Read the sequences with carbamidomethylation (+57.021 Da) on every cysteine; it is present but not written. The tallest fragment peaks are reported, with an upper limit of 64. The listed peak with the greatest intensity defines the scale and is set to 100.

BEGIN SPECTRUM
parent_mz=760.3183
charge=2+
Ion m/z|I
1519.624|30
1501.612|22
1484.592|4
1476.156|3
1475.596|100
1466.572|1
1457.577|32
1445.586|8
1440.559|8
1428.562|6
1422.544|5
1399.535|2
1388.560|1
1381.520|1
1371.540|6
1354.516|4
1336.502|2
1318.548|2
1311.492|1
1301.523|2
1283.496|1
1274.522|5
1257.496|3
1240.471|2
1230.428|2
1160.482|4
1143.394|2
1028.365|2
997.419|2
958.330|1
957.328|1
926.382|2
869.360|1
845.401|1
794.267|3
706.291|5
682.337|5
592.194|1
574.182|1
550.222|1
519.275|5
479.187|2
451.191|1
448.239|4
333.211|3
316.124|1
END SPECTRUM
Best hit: unknown
Observed mass: 1518.622 Da

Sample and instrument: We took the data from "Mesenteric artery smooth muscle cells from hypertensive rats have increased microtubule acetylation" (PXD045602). Sample origin: Rattus norvegicus. The sample: material: mesenteric artery; extract: anti-acetylated tubulin immunoprecipitation, trypsin and Glu-C digest. Digestion of the proteins employed trypsin. The measurements were made on timsTOF Pro. Fragment peaks have been charge-reduced to 1+ wherever their charge could be determined.